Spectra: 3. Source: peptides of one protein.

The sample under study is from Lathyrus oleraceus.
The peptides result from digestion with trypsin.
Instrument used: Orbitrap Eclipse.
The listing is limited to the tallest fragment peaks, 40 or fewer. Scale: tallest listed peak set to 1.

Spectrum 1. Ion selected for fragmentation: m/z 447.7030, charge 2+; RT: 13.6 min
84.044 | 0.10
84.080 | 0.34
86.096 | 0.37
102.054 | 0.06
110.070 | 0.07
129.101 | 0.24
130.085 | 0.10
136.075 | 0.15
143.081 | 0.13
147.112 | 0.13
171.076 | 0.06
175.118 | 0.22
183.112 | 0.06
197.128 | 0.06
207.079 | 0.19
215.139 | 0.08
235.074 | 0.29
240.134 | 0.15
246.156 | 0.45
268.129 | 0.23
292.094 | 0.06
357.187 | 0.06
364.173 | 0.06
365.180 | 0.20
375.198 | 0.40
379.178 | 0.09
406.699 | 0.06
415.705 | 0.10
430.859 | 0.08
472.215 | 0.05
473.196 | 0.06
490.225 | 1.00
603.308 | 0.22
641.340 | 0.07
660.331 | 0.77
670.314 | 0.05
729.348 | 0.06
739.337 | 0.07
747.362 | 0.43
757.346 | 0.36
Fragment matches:
ion	m/z
y1	175.118
y2	246.156
y3	375.198
y4	490.225
y5	603.308
y6	660.331
y7	747.362
b2	235.074
b3	292.094
y3-H2O	357.187
y4-H2O	472.215
y4-NH3	473.196
y7-H2O	729.348
y7-H2O++	365.180
b2-CH4SO	171.076
a2	207.079
precursor-CH4SO++	415.705
immonium E-H2O	84.044
immonium L/I	86.096
immonium E	102.054
Shortlist:
- M[Oxidation]SGLDEAR | 0.99

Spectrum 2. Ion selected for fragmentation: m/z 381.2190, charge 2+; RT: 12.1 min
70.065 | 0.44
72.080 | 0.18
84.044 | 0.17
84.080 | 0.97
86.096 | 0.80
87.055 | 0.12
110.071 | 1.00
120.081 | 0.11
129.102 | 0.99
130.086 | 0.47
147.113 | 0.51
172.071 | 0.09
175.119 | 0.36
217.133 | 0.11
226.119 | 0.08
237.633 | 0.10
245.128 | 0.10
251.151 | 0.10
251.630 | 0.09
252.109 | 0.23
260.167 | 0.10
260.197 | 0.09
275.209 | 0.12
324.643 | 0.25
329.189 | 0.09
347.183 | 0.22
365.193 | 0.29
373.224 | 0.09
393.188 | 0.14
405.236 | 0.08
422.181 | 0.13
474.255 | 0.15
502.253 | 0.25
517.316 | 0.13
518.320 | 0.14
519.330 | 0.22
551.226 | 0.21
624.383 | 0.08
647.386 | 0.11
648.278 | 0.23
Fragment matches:
ion	m/z
y1	147.113
y2	275.209
y4	519.330
y4++	260.167
y6	647.386
b2	172.071
y1-H2O	129.102
y1-NH3	130.086
a1	87.055
internal GAP	226.119
internal PFK	373.224
immonium P	70.065
immonium K-NH3	84.080
immonium F	120.081
Shortlist:
- NGAPFKK | 0.99

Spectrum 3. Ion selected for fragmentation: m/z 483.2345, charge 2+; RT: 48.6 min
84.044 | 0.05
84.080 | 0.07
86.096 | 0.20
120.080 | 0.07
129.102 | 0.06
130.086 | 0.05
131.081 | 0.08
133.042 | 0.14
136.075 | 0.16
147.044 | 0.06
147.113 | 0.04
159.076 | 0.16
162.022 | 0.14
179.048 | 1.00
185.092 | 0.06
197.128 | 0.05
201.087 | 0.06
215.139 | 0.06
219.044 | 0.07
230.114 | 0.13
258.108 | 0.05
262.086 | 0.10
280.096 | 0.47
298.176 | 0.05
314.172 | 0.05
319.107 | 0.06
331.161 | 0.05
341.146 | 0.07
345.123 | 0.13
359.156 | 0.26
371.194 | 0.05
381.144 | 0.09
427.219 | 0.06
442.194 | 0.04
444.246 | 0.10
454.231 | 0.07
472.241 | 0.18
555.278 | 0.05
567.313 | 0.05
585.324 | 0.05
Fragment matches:
ion	m/z
y1	179.048
y2	280.096
y3	381.144
b2	159.076
b3	230.114
b4	359.156
b5	472.241
b6	585.324
y2-H2O	262.086
b4-H2O	341.146
b5-H2O	454.231
b6-H2O	567.313
a2	131.081
a4	331.161
a5	444.246
internal LT-H2O	197.128
internal AE	201.087
internal LT	215.139
internal GAE	258.108
internal AEI	314.172
internal GAEI	371.194
immonium E-H2O	84.044
immonium L/I	86.096
immonium C(cam)	133.042
Shortlist:
- TGAEILTTC[Carbamidomethyl] | 0.99

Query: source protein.
Methionine aminopeptidase (KIW84_022871, A0A9D5B5R8, Pisum sativum).

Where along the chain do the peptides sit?
MSGLDEAR (59-66), NGAPFKK (256-262), TGAEILTTC (347-355).

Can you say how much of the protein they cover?
The coverage comes to 24 of 355 residues, or 7%.